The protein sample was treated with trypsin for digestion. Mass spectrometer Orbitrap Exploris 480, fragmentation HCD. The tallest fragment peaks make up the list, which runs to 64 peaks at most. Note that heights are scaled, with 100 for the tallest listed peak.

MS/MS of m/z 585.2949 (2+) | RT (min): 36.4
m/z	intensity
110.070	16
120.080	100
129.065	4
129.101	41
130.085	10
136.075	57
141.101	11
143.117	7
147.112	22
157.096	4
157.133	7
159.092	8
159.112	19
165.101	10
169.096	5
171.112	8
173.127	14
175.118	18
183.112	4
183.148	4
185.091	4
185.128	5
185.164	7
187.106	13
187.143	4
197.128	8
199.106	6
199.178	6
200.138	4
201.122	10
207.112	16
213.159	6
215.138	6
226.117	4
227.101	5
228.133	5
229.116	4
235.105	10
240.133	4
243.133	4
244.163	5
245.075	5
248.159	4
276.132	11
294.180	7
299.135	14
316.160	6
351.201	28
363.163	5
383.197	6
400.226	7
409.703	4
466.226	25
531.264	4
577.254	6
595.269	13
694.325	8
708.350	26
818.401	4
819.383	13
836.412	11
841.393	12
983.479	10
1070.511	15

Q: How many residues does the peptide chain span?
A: 10 residues long.

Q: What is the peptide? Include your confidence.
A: VSFQLEN[+0.9840]GFK - 0.99

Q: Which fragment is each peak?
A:
immonium F 120.080
y1-H2O 129.101
y3 351.201
y6 708.350
y4 466.226
y1 147.112
a2 159.112
SF-CO internal 207.112
y9 1070.511
y5 595.269
b2 187.106
b7 819.383
FQ internal 276.132
y7 836.412
y1-NH3 130.085
SF internal 235.105
y8 983.479
y2 294.180
LE-CO internal 215.138
b3-H2O 316.160
y5-H2O 577.254
EN[+0.9840] internal 245.075
b2-H2O 169.096
SFQ internal 363.163
LE internal 243.133
y7-H2O²⁺ 409.703
y7-H2O 818.401

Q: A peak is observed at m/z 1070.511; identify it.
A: m/z 1070.511 is identified as y9, representing the last 9 residues (SFQLENGFK), charge 1+.

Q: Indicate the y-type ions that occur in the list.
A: y1, y2, y3, y4, y5, y6, y7, y8 and y9.

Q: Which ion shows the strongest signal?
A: Peak at m/z 120.080, assigned immonium F: the immonium ion of phenylalanine.

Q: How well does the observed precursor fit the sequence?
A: We calculate m/z 585.2955, so the error is -1.0 ppm.